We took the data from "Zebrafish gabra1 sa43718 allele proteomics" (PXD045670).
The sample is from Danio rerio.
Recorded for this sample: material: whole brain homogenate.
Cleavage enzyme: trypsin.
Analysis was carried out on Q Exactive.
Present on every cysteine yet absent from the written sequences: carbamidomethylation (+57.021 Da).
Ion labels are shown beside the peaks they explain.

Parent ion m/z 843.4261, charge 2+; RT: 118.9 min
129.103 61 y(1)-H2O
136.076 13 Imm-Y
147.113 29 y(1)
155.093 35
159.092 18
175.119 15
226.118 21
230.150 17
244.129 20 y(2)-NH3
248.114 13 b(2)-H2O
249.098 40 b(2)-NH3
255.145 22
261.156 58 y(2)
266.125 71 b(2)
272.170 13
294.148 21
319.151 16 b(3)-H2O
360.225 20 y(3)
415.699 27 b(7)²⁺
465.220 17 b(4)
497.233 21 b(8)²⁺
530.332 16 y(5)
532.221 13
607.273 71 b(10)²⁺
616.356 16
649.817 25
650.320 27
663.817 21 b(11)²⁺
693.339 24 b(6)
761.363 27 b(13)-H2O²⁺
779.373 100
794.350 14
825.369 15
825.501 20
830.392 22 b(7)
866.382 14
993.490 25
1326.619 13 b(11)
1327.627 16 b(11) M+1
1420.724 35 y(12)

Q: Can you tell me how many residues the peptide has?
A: 14 residues long.

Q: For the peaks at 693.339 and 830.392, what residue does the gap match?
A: A residue mass of 137.059, that of histidine (H), matches the observed gap of 137.053.

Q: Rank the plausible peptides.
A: HQAQIDHYYGLVNK, 0.99

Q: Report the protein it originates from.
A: Reticulon (rtn4a, Q4G5W2), residues 288 to 301.

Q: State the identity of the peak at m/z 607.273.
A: The peak at m/z 607.273 comes from b(10)²⁺, that is, the first 10 residues (HQAQIDHYYG), charge 2+.